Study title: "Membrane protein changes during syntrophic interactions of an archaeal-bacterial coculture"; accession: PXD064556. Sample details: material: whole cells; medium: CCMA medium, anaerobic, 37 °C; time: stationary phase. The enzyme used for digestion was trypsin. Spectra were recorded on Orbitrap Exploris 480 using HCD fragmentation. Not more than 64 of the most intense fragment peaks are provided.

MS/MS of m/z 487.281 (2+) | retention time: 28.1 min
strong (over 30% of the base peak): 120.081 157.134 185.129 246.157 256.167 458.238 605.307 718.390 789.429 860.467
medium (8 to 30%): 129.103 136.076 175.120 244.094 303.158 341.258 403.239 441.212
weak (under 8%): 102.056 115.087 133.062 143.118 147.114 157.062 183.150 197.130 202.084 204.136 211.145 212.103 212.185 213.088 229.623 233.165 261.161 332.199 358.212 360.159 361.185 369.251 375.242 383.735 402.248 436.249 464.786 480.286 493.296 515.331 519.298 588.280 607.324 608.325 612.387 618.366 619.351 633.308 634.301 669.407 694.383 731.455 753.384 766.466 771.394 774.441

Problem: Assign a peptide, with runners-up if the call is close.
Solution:
#1 LAALFPDAR (0.99)

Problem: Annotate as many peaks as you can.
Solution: 120.081 = imm F, 157.134 = a2, 175.120 = y1, 185.129 = b2, 213.088 = PD internal, 229.623 = y4 2+, 233.165 = LF-CO internal, 246.157 = y2, 256.167 = b3, 261.161 = LF internal, 303.158 = y5 2+, 332.199 = ALF internal, 341.258 = a4, 358.212 = LFP internal, 360.159 = FPD internal, 361.185 = y3, 369.251 = b4, 403.239 = AALF internal, 441.212 = y4-NH3, 458.238 = y4, 588.280 = y5-NH3, 605.307 = y5, 718.390 = y6, 789.429 = y7, 860.467 = y8

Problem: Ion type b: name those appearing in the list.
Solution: b2, b3 and b4.

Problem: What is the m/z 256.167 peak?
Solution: At m/z 256.167 the ion is b3, which denotes the first 3 residues (LAA), charge 1+.